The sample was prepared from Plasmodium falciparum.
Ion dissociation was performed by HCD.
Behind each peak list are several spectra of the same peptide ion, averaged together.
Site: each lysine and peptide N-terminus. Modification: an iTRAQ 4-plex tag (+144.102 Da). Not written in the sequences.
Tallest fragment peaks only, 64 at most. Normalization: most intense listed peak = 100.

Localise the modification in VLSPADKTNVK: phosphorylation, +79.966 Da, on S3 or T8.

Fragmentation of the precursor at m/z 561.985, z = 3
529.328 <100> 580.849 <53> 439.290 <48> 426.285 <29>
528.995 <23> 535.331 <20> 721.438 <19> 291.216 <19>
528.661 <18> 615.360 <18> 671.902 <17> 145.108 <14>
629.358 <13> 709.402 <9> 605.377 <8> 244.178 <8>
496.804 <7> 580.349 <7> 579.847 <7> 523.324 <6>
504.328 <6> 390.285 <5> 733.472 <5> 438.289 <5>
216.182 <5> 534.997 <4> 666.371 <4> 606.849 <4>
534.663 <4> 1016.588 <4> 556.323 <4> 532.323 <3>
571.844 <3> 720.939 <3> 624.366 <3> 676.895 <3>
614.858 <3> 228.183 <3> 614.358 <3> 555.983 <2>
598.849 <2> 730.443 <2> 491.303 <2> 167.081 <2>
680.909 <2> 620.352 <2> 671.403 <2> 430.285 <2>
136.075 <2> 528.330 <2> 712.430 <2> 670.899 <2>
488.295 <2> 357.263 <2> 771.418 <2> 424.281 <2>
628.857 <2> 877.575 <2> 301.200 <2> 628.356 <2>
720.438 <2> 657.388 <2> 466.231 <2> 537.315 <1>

The modification lies on S3, hence VLS[Phospho]PADKTNVK. With the modification on S3 there is a fit to y5²⁺ at 439.290, y8²⁺ at 580.849 and y4 at 605.377; with it on T8 there is not.

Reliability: 99%
Labelled peaks: {"529.328": "p-H3PO4³⁺", "580.849": "y8²⁺", "439.290": "y5²⁺", "426.285": "b3-H3PO4", "291.216": "y1", "615.360": "y9-H3PO4²⁺", "671.902": "y10-H3PO4²⁺", "145.108": "whole tag", "709.402": "b6-H3PO4", "605.377": "y4", "244.178": "b1", "496.804": "y6²⁺", "504.328": "y3", "390.285": "y2", "216.182": "a1", "556.323": "internal-PADK", "532.323": "y7²⁺", "571.844": "y8-H2O²⁺", "555.983": "p-H2O³⁺", "598.849": "b9-H3PO4²⁺", "491.303": "b7-H3PO4²⁺", "430.285": "y5-H2O²⁺", "488.295": "y6-NH3²⁺", "357.263": "b2", "771.418": "internal-PADKTN", "877.575": "y5"}